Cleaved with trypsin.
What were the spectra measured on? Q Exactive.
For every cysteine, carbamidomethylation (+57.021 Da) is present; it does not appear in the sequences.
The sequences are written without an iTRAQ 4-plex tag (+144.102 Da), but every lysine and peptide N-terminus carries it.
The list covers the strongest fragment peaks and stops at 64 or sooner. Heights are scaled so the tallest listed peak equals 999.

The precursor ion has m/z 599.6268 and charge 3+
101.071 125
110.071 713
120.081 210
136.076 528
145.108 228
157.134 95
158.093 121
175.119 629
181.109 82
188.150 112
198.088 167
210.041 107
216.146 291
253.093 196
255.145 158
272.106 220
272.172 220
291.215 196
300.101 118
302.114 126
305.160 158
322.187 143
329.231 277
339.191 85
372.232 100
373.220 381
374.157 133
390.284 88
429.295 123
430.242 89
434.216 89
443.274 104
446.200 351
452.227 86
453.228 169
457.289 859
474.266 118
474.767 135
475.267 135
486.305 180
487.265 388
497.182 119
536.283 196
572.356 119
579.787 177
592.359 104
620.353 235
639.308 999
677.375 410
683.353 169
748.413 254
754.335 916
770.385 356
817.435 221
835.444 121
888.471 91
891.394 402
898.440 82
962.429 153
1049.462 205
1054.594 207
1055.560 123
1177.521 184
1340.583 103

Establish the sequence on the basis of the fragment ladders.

The precursor at m/z 599.6268, charge 3+, has a neutral mass of 1795.859 Da.

From the C-terminus, the y series, with water plus one proton (19.018) as its origin:
y1 175.119: +156.101 = R
y2 322.187: +147.068 = F
y3 453.228: +131.041 = M
y4 639.308: +186.080 = W
y5 754.335: +115.027 = D
y6 891.394: +137.059 = H
y7 962.429: +71.035 = A
y8 1049.462: +87.033 = S
y(n) 1177.521: +128.059 = a gap (could be Q, or A + G, in either order)
y(n) 1340.583: +163.062 = Y
Whole peptide (MH+) minus the last y ion: 456.28 = a gap that this step does not resolve

b-ion ladder, read starting at the N-terminus, from a single proton (1.007):
b1 216.146: +215.139 = A with the terminal +144.10
b2 329.231: +113.085 = L/I
b3 457.289: +128.058 = Q
b4 620.353: +163.064 = Y
b5 677.375: +57.022 = G
b6 748.413: +71.038 = A
b7 835.444: +87.031 = S

Peptide: AIQYGASAHDWMFR | calculated mass: 1795.859 Da. These steps cannot tell L from I.

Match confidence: very strong, 99%
Ions assigned: 101.071 Imm-Q, 110.071 Imm-H, 120.081 Imm-F, 136.076 Imm-Y, 145.108 cleaved tag, 158.093 y1-NH3, 175.119 y1, 188.150 a1, 216.146 b1, 253.093 internal-HD, 302.114 internal-DW, 305.160 y2-NH3, 322.187 y2, 329.231 b2, 429.295 a3, 446.200 y6++, 453.228 y3, 457.289 b3, 579.787 b10++, 592.359 a4, 620.353 b4, 639.308 y4, 677.375 b5, 748.413 b6, 754.335 y5, 817.435 b7-H2O, 835.444 b7, 888.471 b8-H2O, 891.394 y6, 962.429 y7, 1049.462 y8, 1177.521 y10, 1340.583 y11